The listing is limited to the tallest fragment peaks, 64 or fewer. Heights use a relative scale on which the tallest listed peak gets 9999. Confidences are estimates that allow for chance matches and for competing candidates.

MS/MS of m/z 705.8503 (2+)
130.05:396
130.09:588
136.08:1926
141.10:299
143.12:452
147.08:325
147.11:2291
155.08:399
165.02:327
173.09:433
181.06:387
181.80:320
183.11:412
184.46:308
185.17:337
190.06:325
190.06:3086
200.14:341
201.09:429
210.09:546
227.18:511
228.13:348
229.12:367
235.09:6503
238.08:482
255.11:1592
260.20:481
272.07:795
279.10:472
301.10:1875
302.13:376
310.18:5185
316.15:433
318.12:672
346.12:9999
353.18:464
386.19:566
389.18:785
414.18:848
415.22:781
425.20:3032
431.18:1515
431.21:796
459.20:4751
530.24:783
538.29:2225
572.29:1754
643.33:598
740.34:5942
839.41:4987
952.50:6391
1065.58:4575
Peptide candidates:
#1 [Carbamidomethyl]-C[Carbamidomethyl]QILVSDIDYK (75%)
Neutral mass: 1409.686 Da
Explained peaks:
130.09 y1-17
136.08 Imm-Y
147.11 y1
190.06 a1
227.18 int. IL
229.12 int. DI
279.10 int. DY
302.13 int. VSD
310.18 y2
316.15 int. SDI
318.12 a2
346.12 b2
415.22 int. LVSD
425.20 y3
431.18 int. SDID
431.21 a3
459.20 b3
538.29 y4
572.29 b4
740.34 y6
839.41 y7
952.50 y8
1065.58 y9

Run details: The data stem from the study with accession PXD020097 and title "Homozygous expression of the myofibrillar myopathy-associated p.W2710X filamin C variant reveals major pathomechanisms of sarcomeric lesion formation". The material is from Mus musculus. Sample conditions: material: soleus muscle fiber sarcoplasm, laser-microdissected; extract: tryptic digest. For digestion, trypsin was used. The spectra were recorded on Q Exactive.